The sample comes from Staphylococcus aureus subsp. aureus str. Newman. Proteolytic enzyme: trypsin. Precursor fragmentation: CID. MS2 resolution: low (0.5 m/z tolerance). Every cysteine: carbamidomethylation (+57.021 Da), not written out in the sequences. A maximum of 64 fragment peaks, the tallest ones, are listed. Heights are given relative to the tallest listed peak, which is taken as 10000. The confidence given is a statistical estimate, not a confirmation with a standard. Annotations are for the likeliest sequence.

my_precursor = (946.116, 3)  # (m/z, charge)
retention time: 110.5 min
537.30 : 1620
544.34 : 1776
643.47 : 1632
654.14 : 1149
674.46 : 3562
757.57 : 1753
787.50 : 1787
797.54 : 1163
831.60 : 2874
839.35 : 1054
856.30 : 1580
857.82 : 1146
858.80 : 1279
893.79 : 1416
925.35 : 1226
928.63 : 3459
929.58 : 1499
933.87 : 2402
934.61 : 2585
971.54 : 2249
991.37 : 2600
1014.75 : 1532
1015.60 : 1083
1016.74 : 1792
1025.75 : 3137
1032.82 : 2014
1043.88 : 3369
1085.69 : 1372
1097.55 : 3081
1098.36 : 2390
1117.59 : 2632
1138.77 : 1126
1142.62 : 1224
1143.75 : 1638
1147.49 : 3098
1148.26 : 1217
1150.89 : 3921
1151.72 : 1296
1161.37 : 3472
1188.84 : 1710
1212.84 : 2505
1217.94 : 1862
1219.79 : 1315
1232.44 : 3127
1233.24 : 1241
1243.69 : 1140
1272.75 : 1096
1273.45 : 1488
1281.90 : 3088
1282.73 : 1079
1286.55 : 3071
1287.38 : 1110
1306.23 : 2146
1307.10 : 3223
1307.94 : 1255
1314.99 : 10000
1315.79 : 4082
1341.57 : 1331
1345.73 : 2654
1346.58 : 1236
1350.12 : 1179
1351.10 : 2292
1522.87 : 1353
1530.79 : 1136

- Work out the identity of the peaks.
  537.30 (y4), 674.46 (y5 +H), 787.50 (y6 +I), 1014.75 (y8 +NL), 1143.75 (y9 +E), 654.14 (y10++ +Y), 1522.87 (y12 +TD), 797.54 (y13++ +A), 933.87 (y16++ +NGT), 991.37 (y17++ +D), 1097.55 (y19++ +NV), 1147.49 (y20++ +V), 1212.84 (y21++ +M), 1286.55 (y22++ +F), 1314.99 (y23++ +G), 1350.12 (y24++ +A), 544.34 (b5), 643.47 (b6 +V), 856.30 (b8 +NV), 971.54 (b9 +D), 1085.69 (b10 +N), 1142.62 (b11 +G), 1243.69 (b12 +T), 1530.79 (b15 +ATD), 1025.75 (b19++), 1150.89 (b21++ +IH), 1232.44 (b22++ +Y), 1281.90 (b23++ +V), 1345.73 (b24++ +Q), 1016.74 (b19-H2O++), 1272.75 (b23-H2O++), 1015.60 (y8 M+1)

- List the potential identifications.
  HAGFMVNVDNGTATDYENLIHYVQK (secure)

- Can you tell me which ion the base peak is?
  The peak at m/z 1314.99 is assigned to y23++, which represents the last 23 residues (GFMVNVDNGTATDYENLIHYVQK), charge 2+.

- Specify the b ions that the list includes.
  b5, b6, b8, b9, b10, b11, b12, b15, b19, b21, b22, b23 and b24.

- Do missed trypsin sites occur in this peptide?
  No missed sites.